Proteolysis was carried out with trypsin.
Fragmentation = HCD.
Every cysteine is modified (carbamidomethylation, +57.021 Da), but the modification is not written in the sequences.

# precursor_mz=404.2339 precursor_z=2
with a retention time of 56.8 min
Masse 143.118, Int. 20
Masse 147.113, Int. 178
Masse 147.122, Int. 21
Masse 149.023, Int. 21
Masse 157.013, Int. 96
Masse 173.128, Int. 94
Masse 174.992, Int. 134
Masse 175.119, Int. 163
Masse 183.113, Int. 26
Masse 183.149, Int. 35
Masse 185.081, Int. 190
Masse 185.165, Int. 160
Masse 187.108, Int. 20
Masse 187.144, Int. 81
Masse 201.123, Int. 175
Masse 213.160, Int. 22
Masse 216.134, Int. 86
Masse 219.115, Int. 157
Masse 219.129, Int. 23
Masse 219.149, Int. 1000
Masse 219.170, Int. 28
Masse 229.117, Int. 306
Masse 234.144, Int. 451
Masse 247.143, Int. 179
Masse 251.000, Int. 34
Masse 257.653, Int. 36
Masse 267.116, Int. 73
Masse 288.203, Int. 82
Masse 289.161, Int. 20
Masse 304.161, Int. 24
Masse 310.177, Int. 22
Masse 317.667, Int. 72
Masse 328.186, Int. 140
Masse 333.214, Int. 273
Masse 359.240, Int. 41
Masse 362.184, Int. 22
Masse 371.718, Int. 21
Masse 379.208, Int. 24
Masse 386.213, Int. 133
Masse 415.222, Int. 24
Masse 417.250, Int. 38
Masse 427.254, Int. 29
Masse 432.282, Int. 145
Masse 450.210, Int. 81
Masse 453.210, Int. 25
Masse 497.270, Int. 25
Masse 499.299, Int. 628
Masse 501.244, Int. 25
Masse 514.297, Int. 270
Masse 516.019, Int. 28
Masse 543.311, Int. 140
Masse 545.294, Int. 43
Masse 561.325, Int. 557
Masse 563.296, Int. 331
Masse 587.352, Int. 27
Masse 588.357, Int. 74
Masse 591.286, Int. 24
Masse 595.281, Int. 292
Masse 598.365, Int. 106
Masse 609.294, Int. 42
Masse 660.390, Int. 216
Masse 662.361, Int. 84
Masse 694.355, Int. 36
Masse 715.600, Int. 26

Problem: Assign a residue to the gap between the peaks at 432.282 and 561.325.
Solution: The distance between the peaks is 129.043, which fits the residue mass of glutamate (E), 129.043.

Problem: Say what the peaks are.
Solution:
- 147.113: y1 +K
- 234.144: y2 +S
- 333.214: y3 +V
- 432.282: y4 +V
- 561.325: y5 +E
- 660.390: y6 +V
- 247.143: b2 +FV
- 216.134: y2-H2O
- 543.311: y5-H2O
- 219.149: a2
- 187.108: internal VS
- 201.123: internal VE-CO
- 229.117: internal VE
- 310.177: internal VEV-H2O
- 328.186: internal VEV
- 427.254: internal VEVV

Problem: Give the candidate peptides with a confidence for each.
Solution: {"FVEVVSK": "firm"}

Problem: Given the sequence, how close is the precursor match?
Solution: -0.7 ppm, based on a calculated m/z of 404.2342.

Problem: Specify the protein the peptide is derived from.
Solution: oxoglutarate dehydrogenase (succinyl-transferring) (B9G79_05650, A0A1Z3N6K0, Bdellovibrio bacteriovorus), residues 855 to 861.

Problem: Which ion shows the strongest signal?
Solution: Ion: a2. m/z: 219.149. Corresponds to the first 2 residues (FV), charge 1+, minus CO.

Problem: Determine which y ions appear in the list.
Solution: y1, y2, y3, y4, y5 and y6.